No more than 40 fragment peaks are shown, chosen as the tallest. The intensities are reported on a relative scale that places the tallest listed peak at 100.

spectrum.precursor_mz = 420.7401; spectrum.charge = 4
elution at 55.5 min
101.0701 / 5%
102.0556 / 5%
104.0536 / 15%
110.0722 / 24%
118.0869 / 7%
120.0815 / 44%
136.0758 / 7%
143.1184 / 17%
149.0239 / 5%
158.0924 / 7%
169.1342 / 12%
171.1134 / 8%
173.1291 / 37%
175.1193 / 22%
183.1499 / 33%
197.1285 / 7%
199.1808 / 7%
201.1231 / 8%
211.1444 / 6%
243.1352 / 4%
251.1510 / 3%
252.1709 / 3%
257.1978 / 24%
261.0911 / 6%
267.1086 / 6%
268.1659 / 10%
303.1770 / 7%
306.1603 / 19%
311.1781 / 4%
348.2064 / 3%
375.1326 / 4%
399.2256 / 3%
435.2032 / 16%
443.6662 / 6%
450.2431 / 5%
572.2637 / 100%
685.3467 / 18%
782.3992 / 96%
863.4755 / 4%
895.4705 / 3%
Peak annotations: 175.1193 [y(1)]; 306.1603 [y(2)]; 435.2032 [y(3)]; 572.2637 [y(4)]; 685.3467 [y(5)]; 782.3992 [y(6)]; 158.0924 [y(1)-17]; 143.1184 [int(LG-28)]; 171.1134 [int(LG)]; 183.1499 [int(IP-28)]; 211.1444 [int(IP)]; 243.1352 [int(LE)]; 251.1510 [int(IH)]; 261.0911 [int(EM)]; 267.1086 [int(HE)]; 348.2064 [int(PIH)]; 102.0556 [imm. E]; 104.0536 [imm. M]; 110.0722 [imm. H]
Rank 1: MKLELGIIPIHEMR (confidence 99%)
Modified residues: none
Chemical formula: C75H130N20O19S2
Calculated monoisotopic mass: 1678.9263 Da
Matched intensity: 66%
From protein: Glycine reductase complex component B alpha and beta (HMPREF9195_00487, A0AA87TFS1)
Location: 1-14
Order not fixed by the main ion series: M1-I8

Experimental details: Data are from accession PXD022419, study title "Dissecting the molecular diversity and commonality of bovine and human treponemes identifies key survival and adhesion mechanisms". Conditions of this sample: material: cell pellet. Proteolysis was carried out with trypsin. The instrument was Q Exactive.